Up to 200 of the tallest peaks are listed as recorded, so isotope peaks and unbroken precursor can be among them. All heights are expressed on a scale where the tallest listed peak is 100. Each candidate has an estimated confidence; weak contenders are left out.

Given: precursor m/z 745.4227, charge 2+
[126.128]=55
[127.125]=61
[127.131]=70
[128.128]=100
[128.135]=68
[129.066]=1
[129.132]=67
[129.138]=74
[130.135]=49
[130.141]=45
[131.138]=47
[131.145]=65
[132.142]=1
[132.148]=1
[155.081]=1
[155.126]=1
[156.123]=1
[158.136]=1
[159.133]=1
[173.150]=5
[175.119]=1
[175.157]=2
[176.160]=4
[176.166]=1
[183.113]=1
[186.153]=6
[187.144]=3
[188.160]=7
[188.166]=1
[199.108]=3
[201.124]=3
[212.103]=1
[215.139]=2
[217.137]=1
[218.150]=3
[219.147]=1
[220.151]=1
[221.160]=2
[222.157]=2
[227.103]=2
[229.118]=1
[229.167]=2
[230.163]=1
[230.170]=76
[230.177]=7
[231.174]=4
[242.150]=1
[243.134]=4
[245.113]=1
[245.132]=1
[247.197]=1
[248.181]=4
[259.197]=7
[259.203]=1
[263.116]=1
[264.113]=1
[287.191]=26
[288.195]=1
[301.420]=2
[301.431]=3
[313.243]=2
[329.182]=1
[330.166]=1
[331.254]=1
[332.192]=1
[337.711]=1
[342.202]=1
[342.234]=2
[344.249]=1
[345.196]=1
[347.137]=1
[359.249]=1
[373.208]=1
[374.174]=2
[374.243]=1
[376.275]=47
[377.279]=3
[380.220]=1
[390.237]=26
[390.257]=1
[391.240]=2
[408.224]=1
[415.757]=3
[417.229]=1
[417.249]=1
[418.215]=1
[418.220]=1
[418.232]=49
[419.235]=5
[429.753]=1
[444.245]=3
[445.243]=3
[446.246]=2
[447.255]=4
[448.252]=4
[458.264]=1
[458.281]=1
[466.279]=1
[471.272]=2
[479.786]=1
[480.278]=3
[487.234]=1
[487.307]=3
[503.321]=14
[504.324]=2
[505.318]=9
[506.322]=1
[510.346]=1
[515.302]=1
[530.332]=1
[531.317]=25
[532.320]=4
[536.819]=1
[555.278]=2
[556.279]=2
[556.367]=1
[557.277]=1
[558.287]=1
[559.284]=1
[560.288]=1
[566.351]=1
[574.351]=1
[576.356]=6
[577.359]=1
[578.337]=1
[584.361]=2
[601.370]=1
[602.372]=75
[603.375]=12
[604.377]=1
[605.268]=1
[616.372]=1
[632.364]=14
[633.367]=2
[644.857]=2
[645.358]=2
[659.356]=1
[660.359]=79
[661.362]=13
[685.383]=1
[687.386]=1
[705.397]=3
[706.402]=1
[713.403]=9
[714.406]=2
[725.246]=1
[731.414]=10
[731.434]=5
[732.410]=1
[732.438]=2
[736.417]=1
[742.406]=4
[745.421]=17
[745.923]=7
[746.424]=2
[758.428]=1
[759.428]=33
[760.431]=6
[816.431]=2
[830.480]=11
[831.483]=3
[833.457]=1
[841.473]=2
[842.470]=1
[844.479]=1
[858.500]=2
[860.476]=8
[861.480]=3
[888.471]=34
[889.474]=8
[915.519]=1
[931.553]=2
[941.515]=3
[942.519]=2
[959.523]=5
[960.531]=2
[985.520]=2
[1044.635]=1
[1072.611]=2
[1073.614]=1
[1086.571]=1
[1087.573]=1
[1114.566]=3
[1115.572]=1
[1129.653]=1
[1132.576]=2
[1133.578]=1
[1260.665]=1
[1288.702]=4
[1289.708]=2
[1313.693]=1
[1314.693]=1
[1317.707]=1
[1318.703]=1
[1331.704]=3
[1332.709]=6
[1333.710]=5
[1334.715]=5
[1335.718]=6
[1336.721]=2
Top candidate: [TMT6plex]-GMIEVEPEK[TMT6plex]
P(correct): 0.99
Chemical formula: C60[13C]8H114N12[15N]2O20S
Precursor error: +3.0 ppm
Matched intensity: 88%
Bonds covered: 8 of 8
Organism: Mus musculus
Peaks accounted for: tag reporter = 128.128 | b4 = 660.359 | whole tag = 230.170 | y3 = 602.372 | tag reporter = 129.138 | tag reporter = 127.131 | tag reporter = 128.135 | tag reporter = 129.132 | tag reporter = 131.145 | tag reporter = 127.125 | tag reporter = 126.128 | tag reporter = 130.135 | b2 = 418.232 | y1 = 376.275 | tag reporter = 131.138 | tag reporter = 130.141 | b6 = 888.471 | b5 = 759.428 | b1 = 287.191 | a2 = 390.237 | b3 = 531.317 | prec 2+ = 745.421 | a3 = 503.321 | a4 = 632.364 | b4 M+1 = 661.362 | y3 M+1 = 603.375 | y5 = 830.480 | y4 = 731.414 | y2 = 505.318 | y4-H2O = 713.403 | a6 = 860.476 | b6 M+1 = 889.474 | a1 = 259.197 | prec 2+ M+1 = 745.923 | b5 M+1 = 760.431 | y6 = 959.523 | a5 = 731.434 | b2 M+1 = 419.235 | IE internal = 243.134 | b3 M+1 = 532.320 | whole tag M+1 = 231.174 | y6-H2O = 941.515 | y2-H2O = 487.307 | y1 M+1 = 377.279 | EP-CO internal = 199.108 | EV-CO internal = 201.124 | y5 M+1 = 831.483 | b8 = 1114.566 | a6 M+1 = 861.480 | y7 = 1072.611 | b7 = 985.520 | y4-H2O M+1 = 714.406 | EP internal = 227.103 | y3-H2O = 584.361 | y6 M+1 = 960.531 | IE-CO internal = 215.139 | a2 M+1 = 391.240 | a5 M+1 = 732.438 | a4 M+1 = 633.367 | prec 2+ M+2 = 746.424 | MIE internal = 374.174 | y6-H2O M+1 = 942.519 | a3 M+1 = 504.324 | tag reporter M+1 = 132.142 | EV internal = 229.118 | MI internal = 245.132 | y1-NH3 = 359.249 | MI-CO internal = 217.137 | prec-H2O 2+ = 736.417 | b1 M+1 = 288.195 | y7 M+1 = 1073.614 | y2 M+1 = 506.322 | a8 = 1086.571 | tag reporter M+1 = 132.148 | IEV internal = 342.202 | a8 M+1 = 1087.573 | b8 M+1 = 1115.572 | y3 M+2 = 604.377

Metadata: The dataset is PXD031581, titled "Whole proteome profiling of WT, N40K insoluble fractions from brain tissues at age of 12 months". Sample from Mus musculus. Sample details: run type: fraction series; material: hippocampus; time: 12 months of age; extract: RIPA-insoluble fraction (8 M urea, 2% SDS); tmt mix: wild type and N40K transgenic; fraction: 35. Enzymatic digestion was performed using trypsin. The mass spectrometer used was Q Exactive HF, with HCD as the fragmentation method.